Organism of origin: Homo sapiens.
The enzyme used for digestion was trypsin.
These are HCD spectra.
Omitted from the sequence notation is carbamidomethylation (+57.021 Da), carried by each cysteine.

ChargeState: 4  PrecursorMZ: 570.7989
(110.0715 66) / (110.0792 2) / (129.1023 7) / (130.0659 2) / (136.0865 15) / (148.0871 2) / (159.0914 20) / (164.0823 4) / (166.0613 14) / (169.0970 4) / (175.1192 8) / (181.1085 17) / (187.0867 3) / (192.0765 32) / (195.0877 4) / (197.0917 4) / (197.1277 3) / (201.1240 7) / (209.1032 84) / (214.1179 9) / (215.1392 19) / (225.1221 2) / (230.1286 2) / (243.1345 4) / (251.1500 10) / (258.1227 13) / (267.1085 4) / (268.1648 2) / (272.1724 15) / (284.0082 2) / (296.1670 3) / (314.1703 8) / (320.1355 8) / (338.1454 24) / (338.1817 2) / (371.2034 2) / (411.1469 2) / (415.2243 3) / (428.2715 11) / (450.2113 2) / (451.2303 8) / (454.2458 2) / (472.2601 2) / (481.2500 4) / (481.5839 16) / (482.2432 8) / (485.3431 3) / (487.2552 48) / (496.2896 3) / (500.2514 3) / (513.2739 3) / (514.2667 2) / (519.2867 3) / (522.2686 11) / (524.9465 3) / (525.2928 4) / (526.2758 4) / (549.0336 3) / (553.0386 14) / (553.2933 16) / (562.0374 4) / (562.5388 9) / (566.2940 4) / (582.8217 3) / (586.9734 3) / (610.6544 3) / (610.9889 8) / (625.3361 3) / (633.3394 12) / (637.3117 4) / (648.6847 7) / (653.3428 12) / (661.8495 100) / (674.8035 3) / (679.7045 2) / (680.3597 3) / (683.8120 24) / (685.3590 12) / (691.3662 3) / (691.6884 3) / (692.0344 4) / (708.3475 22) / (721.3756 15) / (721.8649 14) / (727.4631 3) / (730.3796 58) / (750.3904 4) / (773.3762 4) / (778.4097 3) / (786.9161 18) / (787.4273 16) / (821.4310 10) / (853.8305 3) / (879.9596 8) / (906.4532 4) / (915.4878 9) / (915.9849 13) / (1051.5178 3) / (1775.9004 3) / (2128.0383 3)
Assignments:
175.1192 y1 +R
272.1724 y2 +P
428.2715 y3 +R
526.2758 y8 2+
582.8217 y9 2+ +I
633.3394 y10 2+ +T
661.8495 y11 2+ +G
730.3796 y12 2+ +H
487.2552 y12 3+
786.9161 y13 2+ +L
524.9465 y13 3+
879.9596 y14 2+ +W
586.9734 y14 3+
915.4878 y15 2+ +A
610.6544 y15 3+
691.3662 y17 3+ +EI
553.0386 y18 4+ +H
209.1032 b2 +AH
338.1454 b3 +E
451.2303 b4 +I
522.2686 b5 +A
708.3475 b6 +W
821.4310 b7 +L
906.4532 y7-NH3
653.3428 y11-NH3 2+
721.8649 y12-NH3 2+
778.4097 y13-NH3 2+
320.1355 b3-H2O
181.1085 a2
566.2940 precursor-H2O 4+
195.0877 int. HG
197.1277 int. TI-H2O
215.1392 int. TI
225.1221 int. EI-H2O
230.1286 int. AW-CO
243.1345 int. EI
251.1500 int. LH
258.1227 int. AW
267.1085 int. HE
314.1703 int. EIA
500.2514 int. EIAW
110.0715 Imm-H
159.0914 Imm-W
553.2933 y18 4+ M+1
915.9849 y15 2+ M+1
First choice: AHEIAWLHGTIQTHQERPR (99%)
Elemental formula: C100H154N34O28
Calculated mass: 2279.1672 Da
Precursor error: -0.3 ppm
Organism: Homo sapiens
Stretches of unproven order: Q12-E16